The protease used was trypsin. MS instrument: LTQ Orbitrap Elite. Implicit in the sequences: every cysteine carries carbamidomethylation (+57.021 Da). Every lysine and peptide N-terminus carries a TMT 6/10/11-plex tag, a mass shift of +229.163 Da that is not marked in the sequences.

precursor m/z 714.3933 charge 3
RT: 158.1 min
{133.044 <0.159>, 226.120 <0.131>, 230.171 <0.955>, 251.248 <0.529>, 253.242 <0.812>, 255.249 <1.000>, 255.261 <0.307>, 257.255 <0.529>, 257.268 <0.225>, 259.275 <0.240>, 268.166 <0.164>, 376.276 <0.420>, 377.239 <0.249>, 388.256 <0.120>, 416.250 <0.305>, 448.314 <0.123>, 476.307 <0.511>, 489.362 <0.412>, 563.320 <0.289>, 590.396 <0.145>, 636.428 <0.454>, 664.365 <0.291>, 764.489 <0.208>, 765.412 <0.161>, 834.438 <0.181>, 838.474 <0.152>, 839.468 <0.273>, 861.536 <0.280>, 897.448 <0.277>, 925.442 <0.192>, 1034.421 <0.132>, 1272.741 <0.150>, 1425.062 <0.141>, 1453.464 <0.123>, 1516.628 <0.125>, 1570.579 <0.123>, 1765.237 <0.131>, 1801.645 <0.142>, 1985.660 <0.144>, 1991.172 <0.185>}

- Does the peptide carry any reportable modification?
  Negative.

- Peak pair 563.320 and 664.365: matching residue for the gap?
  The match is threonine (T): gap 101.045, residue mass 101.048.

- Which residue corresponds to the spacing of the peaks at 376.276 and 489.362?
  The step is 113.086; leucine or isoleucine (L/I) has residue mass 113.084 and matches it.

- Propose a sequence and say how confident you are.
  WFTTCINQPQFLK
Conf.: 99%
Could also be: none

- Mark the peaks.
  376.276	y1
489.362	y2
636.428	y3
764.489	y4
861.536	y5
416.250	b1
563.320	b2
664.365	b3
765.412	b4
925.442	b5
388.256	a1
897.448	a5
133.044	immonium C(cam)
230.171	whole tag

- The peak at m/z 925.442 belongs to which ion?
  The annotation at m/z 925.442 is b5, which stands for the first 5 residues (WFTTC), charge 1+.

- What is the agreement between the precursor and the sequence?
  Taking 714.3921 as the calculated m/z, the error equals +1.7 ppm.

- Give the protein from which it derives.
  Valine--tRNA ligase (A0A3Q2DI65), residues 183 to 195.

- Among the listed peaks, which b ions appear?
  b1, b2, b3, b4 and b5.